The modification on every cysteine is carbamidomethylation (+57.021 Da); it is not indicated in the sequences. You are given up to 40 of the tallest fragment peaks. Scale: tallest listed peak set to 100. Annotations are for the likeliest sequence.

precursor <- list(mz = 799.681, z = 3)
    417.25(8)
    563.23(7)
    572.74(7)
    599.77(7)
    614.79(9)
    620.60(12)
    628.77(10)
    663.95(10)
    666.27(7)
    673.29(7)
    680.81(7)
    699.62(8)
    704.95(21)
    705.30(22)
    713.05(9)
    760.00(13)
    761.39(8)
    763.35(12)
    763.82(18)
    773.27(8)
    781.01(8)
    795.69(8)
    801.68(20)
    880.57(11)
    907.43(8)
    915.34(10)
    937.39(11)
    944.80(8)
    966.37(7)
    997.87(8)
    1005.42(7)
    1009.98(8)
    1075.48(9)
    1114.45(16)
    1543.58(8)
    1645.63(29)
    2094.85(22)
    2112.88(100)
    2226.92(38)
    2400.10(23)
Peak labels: no assignments
Sequence: no peptide assigned

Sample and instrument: Taxon: Mus musculus. Protein digestion was performed with trypsin. Which instrument? timsTOF Pro. Fragment peaks have been charge-reduced to 1+ wherever their charge could be determined.